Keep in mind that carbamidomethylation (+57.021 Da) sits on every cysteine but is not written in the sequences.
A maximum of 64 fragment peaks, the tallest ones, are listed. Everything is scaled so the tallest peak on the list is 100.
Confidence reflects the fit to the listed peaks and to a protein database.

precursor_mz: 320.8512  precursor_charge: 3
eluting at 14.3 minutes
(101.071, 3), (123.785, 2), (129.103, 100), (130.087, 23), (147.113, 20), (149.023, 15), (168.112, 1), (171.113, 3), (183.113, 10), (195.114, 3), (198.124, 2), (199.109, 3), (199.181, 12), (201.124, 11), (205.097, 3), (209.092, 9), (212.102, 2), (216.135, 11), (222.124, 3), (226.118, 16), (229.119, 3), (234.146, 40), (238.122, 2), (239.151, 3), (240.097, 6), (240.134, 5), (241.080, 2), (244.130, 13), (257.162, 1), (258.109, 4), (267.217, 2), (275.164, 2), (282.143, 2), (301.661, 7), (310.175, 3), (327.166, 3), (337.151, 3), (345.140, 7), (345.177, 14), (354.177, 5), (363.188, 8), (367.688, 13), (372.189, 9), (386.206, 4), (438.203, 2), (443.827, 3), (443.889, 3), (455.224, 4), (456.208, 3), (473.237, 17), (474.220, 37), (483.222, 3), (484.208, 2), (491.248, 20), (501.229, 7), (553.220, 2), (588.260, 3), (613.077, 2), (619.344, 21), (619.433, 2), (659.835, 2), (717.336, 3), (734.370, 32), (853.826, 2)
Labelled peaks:
Imm-Q 101.071
y1-H2O+ 129.103
y1-NH3+ 130.087
y1+ 147.113
a2+ 199.181
int LD-CO 201.124
y2-H2O+ 216.135
int LD 229.119
y2+ 234.146
int QE-H2O 240.097
int DK 244.130
int KQ 257.162
int QE 258.109
y5-NH3++ 301.661
y5++ 310.175
int QES 345.140
y3-H2O+ 345.177
y3+ 363.188
y6++ 367.688
int DKQ 372.189
int KQE 386.206
y4-H2O+ 473.237
y4-NH3+ 474.220
y4+ 491.248
int DKQE 501.229
y5+ 619.344
y6+ 734.370
First choice: ILDKQESK [confident]
Chemical formula: C41H73N11O15
Monoisotopic mass: 959.5288 Da
Precursor mass error: +3.1 ppm
Intensity explained: 77%
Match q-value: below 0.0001
Order not fixed by the main ion series: none

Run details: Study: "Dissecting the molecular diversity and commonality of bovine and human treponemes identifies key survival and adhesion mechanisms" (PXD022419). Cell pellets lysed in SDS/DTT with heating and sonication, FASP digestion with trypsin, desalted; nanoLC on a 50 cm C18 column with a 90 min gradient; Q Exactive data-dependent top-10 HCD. The sample: material: cell pellet. Digestion enzyme: trypsin. What were the spectra measured on? Q Exactive.